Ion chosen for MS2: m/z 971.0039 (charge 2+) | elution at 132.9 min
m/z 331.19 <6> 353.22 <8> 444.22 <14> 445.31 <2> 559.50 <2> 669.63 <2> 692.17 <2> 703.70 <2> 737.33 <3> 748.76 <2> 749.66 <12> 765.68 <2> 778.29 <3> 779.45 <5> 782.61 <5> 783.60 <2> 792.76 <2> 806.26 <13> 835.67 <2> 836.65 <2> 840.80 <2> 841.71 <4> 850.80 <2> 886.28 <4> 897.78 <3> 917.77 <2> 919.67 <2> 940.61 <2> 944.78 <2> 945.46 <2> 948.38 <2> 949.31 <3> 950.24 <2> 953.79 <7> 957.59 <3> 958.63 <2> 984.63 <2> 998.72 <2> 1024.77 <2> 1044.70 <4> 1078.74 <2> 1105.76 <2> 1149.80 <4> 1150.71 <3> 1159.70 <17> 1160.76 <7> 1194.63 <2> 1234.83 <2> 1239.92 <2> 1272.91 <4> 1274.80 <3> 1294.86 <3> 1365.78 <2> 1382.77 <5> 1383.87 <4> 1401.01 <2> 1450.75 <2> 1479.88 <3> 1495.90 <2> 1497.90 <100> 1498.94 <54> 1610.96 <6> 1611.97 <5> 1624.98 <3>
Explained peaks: y13 at 1497.90 | y13 M+1 at 1498.94 | y10 at 1159.70 | b3 at 444.22 | y14++ at 806.26 | y13++ at 749.66 | y10 M+1 at 1160.76 | y14 at 1610.96 | b2 at 331.19 | b6 at 782.61 | y14 M+1 at 1611.97 | b11 at 1382.77 | y9 at 1044.70 | y11 at 1272.91 | y15++ at 886.28 | y13-H2O at 1479.88 | b13 at 1624.98 | b6 M+1 at 783.60 | y5 at 559.50 | b3 M+1 at 445.31 | b11-NH3 at 1365.78 | b12 at 1495.90
Plausible peptides:
1. (cam)-LC(cam)IPQIDEEQVLEGLK (confidence 0.85)
2. another sequence or form (confidence 0.15)
Elemental formula: C84H141N21O29S
Mass error: +0.4 ppm
Bonds covered: 9 of 15
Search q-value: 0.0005
Protein's organism: Bacillus subtilis
Precursor neutral mass: 1939.993 Da
Residues whose order the peaks leave open: P4-Q5, E8-V11, G14-K16

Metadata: The biological material was derived from Bacillus subtilis subsp. subtilis str. 168. Sample conditions: strain: 168 trp+; material: cells; extract: trypsin digest; method: LTQ Orbitrap Elite, CID. The proteins were cleaved with trypsin. Which fragmentation method? CID. Fragments were measured at unit resolution, so match them within 0.5 m/z.